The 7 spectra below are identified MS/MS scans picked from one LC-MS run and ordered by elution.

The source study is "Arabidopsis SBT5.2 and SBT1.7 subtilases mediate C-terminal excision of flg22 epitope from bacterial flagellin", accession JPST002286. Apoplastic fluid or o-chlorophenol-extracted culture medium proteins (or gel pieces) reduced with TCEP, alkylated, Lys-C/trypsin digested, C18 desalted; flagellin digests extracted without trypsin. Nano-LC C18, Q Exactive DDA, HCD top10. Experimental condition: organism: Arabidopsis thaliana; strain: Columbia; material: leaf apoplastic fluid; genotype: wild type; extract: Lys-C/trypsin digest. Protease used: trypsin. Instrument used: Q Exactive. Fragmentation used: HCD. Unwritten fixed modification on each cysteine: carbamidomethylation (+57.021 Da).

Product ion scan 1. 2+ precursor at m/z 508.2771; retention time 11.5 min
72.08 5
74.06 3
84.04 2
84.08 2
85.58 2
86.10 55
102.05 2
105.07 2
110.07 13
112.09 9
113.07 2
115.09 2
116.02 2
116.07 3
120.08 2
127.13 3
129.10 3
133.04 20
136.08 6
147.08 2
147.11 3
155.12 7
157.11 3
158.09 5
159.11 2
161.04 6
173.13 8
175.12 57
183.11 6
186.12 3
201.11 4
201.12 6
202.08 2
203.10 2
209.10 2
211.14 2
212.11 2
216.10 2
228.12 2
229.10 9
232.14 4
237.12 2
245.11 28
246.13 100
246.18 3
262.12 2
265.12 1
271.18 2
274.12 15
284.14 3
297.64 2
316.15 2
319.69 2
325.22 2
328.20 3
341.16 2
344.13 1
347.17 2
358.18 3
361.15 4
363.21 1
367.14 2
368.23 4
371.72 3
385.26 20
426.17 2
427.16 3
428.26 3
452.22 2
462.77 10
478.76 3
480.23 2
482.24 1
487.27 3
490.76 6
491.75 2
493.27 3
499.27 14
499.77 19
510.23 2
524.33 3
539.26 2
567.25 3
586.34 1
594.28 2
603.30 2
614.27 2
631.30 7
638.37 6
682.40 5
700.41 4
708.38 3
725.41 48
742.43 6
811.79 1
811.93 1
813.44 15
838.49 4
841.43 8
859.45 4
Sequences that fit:
- CISNRPIR (99%)
Mods: only the fixed ones
Chemical formula: C41H74N16O12S
Monoisotopic mass: 1014.5393 Da
Neutral mass: 1014.540 Da
Peak annotations:
L/I immonium: 86.10
R-NH3 immonium: 112.09
a1: 133.04
y1-H2O: 157.11
y1-NH3: 158.09
int IS-CO: 173.13
y1: 175.12
int IS-H2O: 183.11
int IS: 201.12
int SN: 202.08
int PI: 211.14
a2: 246.13
y4^2: 271.18
b2: 274.12
b5^2: 316.15
y5-NH3^2: 319.69
y5^2: 328.20
int SNR: 358.18
b3: 361.15
y6-NH3^2: 363.21
y3-NH3: 368.23
y6^2: 371.72
y3: 385.26
y7^2: 428.26
precursor-H2O^2: 499.27
precursor-NH3^2: 499.77
y4-NH3: 524.33
a5: 603.30
b5-NH3: 614.27
b5: 631.30
y5-NH3: 638.37
y6-NH3: 725.41
y6: 742.43
a7: 813.44
y7-NH3: 838.49
b7: 841.43

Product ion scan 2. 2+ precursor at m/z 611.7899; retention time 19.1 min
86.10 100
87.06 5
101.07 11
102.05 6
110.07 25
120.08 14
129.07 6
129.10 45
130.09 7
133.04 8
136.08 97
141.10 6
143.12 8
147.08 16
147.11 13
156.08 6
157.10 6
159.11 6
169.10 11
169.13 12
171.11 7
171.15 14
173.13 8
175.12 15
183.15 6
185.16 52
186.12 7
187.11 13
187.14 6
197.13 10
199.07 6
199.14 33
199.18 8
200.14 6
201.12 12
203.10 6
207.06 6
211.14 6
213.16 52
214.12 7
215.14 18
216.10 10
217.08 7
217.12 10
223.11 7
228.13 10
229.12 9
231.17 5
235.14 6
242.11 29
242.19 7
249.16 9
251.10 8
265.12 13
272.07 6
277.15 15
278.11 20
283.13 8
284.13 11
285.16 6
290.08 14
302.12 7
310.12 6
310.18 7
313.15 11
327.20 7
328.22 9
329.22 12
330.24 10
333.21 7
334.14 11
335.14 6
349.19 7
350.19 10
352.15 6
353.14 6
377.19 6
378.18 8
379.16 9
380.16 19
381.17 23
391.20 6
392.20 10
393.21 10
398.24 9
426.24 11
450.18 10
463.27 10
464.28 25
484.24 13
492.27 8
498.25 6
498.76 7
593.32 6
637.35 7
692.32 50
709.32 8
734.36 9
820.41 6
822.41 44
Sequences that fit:
- ECLKPPYCR (95%)
Mods: only the fixed ones
Chemical formula: C52H83N15O15S2
Monoisotopic mass: 1221.5634 Da
Neutral mass: 1221.565 Da
Peak annotations:
L/I immonium: 86.10
a1: 102.05
C(cam) immonium: 133.04
Y immonium: 136.08
y1: 175.12
b2-H2O: 272.07
b2: 290.08
y5: 692.32
y6: 820.41

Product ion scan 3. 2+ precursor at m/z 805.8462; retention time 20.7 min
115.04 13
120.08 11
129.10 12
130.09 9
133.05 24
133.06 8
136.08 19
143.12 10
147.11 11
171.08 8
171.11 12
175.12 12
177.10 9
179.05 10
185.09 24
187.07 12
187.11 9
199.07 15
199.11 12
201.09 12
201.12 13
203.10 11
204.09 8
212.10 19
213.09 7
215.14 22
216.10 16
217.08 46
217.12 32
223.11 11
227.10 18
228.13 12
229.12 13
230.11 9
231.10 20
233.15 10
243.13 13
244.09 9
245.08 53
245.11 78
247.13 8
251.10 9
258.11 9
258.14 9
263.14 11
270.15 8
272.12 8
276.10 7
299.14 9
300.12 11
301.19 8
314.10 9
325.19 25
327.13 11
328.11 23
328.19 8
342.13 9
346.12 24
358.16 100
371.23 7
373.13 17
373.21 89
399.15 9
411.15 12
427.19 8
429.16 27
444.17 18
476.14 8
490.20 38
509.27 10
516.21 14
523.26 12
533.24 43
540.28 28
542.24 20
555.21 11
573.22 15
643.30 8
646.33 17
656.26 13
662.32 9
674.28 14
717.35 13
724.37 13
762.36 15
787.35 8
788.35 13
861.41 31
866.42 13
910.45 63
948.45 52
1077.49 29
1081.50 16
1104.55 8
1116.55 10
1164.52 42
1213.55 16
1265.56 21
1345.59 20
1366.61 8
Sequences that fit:
- DETTSESGSALCPEK (99%)
Mods: only the fixed ones
Chemical formula: C63H103N17O30S
Monoisotopic mass: 1609.6777 Da
Neutral mass: 1609.678 Da
Peak annotations:
y1-H2O: 129.10
y1-NH3: 130.09
y1: 147.11
int GSA: 216.10
a2: 217.08
b2: 245.08
y2-H2O: 258.14
b3-H2O: 328.11
b3: 346.12
y3: 373.21
b4-H2O: 429.16
y4-NH3: 516.21
y4: 533.24
y5: 646.33
y6: 717.35
y8: 861.41
y9: 948.45
y10: 1077.49
y11: 1164.52
y12: 1265.56
y13: 1366.61

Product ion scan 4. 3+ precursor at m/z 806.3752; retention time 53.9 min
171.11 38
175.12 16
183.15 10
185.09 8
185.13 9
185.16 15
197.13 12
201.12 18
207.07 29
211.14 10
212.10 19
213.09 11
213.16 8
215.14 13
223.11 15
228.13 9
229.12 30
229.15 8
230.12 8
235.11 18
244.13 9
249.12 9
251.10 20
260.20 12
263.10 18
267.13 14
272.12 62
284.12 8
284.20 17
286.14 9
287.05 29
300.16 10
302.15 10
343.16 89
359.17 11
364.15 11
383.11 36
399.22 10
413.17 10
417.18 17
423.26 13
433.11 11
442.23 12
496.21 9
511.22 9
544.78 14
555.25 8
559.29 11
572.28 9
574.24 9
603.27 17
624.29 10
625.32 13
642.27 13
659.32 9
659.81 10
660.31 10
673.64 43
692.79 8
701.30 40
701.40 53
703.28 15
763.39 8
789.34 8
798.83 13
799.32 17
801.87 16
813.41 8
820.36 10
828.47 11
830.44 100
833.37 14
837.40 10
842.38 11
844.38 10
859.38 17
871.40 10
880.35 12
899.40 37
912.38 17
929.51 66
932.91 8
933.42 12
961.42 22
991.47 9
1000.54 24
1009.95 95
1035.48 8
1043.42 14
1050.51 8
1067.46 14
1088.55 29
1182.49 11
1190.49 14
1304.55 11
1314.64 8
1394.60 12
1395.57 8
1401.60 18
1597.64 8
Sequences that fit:
- GIIDPGFDCQTYGRPDSDYLK (99%)
Mods: only the fixed ones
Chemical formula: C106H157N27O36S
Monoisotopic mass: 2416.1005 Da
Neutral mass: 2416.104 Da
Peak annotations:
b2: 171.11
y2: 260.20
b3: 284.20
b4: 399.22
y3: 423.26
y5: 625.32
y13^2: 801.87
y7: 837.40
y14^2: 859.38
y15^2: 932.91
y15^2 M+1: 933.42
y16^2: 961.42
y17^2: 1009.95
y18^2: 1067.46
y11: 1314.64

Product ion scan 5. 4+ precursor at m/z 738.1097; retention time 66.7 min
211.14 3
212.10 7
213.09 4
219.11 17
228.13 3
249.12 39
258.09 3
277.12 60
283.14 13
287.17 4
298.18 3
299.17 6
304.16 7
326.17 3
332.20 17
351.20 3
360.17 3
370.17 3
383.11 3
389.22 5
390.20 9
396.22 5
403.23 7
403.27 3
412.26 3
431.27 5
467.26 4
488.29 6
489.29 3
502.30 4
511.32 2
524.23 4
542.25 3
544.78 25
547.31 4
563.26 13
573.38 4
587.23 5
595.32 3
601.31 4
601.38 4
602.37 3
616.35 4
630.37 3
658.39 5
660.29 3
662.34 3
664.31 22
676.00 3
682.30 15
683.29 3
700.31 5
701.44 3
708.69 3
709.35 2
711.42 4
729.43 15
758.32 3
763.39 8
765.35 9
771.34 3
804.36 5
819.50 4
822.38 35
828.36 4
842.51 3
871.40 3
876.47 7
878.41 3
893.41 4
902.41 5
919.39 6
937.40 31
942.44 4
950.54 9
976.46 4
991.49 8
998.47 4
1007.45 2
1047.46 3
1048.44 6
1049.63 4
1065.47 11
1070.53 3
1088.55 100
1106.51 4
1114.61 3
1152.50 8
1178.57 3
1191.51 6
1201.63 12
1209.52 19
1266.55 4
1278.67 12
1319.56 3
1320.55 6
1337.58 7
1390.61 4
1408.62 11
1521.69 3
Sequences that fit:
- FALVGIGAIGCSPNALAQGSQDGTTCVER (99%)
Mods: only the fixed ones
Chemical formula: C123H201N37O43S2
Monoisotopic mass: 2948.4120 Da
Neutral mass: 2948.410 Da
Peak annotations:
b2: 219.11
int GIG: 228.13
int PNA: 283.14
int NAL: 299.17
y2: 304.16
b3: 332.20
int SPNA: 370.17
int PNAL: 396.22
y3: 403.23
a4: 403.27
b4: 431.27
int PNALA: 467.26
b5: 488.29
y9-H2O^2: 524.23
y4: 563.26
a6: 573.38
int PNALAQ: 595.32
b6: 601.38
b7: 658.39
y12-H2O^2: 660.29
y5: 664.31
a8: 701.44
b8-H2O: 711.42
b8: 729.43
y6: 765.35
y7-H2O: 804.36
y7: 822.38
b9: 842.51
y17-H2O^2: 893.41
y17^2: 902.41
y8-H2O: 919.39
y8: 937.40
y9-H2O: 1047.46
y9-NH3: 1048.44
y9: 1065.47
y10: 1152.50
y11-H2O: 1191.51
y11: 1209.52
y12-H2O: 1319.56
y12-NH3: 1320.55
y12: 1337.58
y13-H2O: 1390.61
y13: 1408.62
y14: 1521.69

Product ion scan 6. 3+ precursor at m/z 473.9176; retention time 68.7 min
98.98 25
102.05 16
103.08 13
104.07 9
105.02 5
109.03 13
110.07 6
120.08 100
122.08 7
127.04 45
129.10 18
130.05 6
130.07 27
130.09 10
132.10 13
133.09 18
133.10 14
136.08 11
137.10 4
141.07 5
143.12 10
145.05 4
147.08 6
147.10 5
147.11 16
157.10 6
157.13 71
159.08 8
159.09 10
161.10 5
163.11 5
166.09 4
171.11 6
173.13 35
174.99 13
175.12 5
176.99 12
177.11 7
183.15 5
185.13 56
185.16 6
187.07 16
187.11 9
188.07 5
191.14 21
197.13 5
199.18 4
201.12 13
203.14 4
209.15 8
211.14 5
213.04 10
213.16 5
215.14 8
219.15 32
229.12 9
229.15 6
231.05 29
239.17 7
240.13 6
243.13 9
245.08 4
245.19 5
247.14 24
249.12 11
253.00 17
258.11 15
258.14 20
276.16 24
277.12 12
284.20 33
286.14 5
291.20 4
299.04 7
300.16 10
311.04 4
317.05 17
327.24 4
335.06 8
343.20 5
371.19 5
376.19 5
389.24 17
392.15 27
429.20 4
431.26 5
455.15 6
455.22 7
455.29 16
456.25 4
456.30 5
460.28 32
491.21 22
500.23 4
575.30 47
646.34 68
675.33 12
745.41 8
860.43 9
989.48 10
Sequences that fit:
- AIVFEDVADALEK (99%)
Mods: none
Chemical formula: C64H102N14O22
Monoisotopic mass: 1418.7293 Da
Neutral mass: 1418.731 Da
Peak annotations:
E immonium: 102.05
F immonium: 120.08
y1-H2O: 129.10
y1-NH3: 130.09
y1: 147.11
a2: 157.13
b2: 185.13
int ADA: 258.11
y2-H2O: 258.14
y2: 276.16
b3: 284.20
int DVA: 286.14
int DAL: 300.16
int ADAL: 371.19
int VFE: 376.19
y3: 389.24
int FED: 392.15
int DALE: 429.20
b4: 431.26
y4: 460.28
int VFED: 491.21
y5: 575.30
y6: 646.34
b6: 675.33
y7: 745.41
y8: 860.43
y9: 989.48

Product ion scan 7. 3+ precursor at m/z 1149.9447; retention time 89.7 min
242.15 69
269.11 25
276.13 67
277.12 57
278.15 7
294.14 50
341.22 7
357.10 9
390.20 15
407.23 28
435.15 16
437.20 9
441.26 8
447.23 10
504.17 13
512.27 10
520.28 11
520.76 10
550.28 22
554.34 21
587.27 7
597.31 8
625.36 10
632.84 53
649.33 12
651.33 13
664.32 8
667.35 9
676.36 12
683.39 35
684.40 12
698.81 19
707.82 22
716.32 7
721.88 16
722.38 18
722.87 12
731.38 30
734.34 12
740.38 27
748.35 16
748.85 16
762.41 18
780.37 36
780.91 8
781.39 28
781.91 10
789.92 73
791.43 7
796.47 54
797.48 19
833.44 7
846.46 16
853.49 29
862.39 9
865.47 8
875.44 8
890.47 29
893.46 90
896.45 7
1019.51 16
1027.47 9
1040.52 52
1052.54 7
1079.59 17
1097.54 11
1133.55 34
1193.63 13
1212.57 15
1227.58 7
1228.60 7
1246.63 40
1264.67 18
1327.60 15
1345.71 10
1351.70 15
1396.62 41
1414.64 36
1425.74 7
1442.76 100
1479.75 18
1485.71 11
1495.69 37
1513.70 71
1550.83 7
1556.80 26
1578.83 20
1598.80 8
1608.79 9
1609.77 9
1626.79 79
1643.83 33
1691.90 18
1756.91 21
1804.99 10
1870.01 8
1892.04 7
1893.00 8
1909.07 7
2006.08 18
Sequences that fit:
- RGNILELGPENASQVILSNPVLNEGALEELMK (99%)
Mods: none
Chemical formula: C149H251N41O50S
Monoisotopic mass: 3446.8079 Da
Neutral mass: 3446.812 Da
Peak annotations:
int GAL: 242.15
y2: 278.15
int NIL: 341.22
b4: 441.26
y4: 520.28
b5: 554.34
b11^2: 597.31
b12^2: 632.84
y5: 649.33
b13-H2O^2: 667.35
b13^2: 676.36
b6: 683.39
y13^2: 721.88
y13^2 M+1: 722.38
b14-H2O^2: 731.38
b14^2: 740.38
y6: 762.41
b15-H2O^2: 780.91
b15^2: 789.92
b7: 796.47
y7: 833.44
b16^2: 846.46
b8: 853.49
y8: 890.47
y9: 1019.51
b10: 1079.59
y10: 1133.55
b11: 1193.63
y11: 1246.63
b12: 1264.67
y12: 1345.71
b13: 1351.70
y13-NH3: 1425.74
y13: 1442.76
b14: 1479.75
a15: 1550.83
y14: 1556.80
b15: 1578.83
y15-NH3: 1626.79
y15: 1643.83
b16: 1691.90
y16: 1756.91
b17: 1804.99
y17: 1870.01
b18: 1892.04
b19: 2006.08